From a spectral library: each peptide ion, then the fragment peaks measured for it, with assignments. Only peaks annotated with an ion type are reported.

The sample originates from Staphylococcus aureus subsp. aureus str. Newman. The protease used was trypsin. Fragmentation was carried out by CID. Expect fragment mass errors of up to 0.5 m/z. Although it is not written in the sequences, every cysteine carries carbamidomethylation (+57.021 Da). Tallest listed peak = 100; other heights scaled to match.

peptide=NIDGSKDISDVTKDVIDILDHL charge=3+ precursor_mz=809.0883
269.31	7	y2
497.25	9	y4
591.00	8	y10++
610.46	30	y5
690.82	18	y12++
695.32	14	y19+++
707.51	7	y6-H2O
725.47	20	y6
730.38	9	b7
733.59	24	y20+++
744.92	15	b14++
765.57	49	b21+++
771.47	41	y21+++
792.15	17	y14++
794.66	21	b15++
838.60	26	y7
839.66	13	y7 iso1
843.47	10	b8
848.91	11	y15++
851.16	8	b16++
899.77	7	b17-H2O++
906.25	17	y16++
908.65	39	b17++
937.63	12	y8
965.36	20	b18++
1013.92	13	y18++
1021.78	11	b19++
1042.35	32	y19++
1045.56	15	b10
1046.56	10	b10 iso1
1052.65	38	y9
1053.71	21	y9 iso1
1079.35	64	b20++
1099.93	100	y20++
1144.60	16	b11
1145.69	9	b11 iso1
1180.64	7	y10
1227.66	7	b12-H2O
1245.63	12	b12
1246.64	10	b12 iso1
1281.76	6	y11
Certainty: high, 99%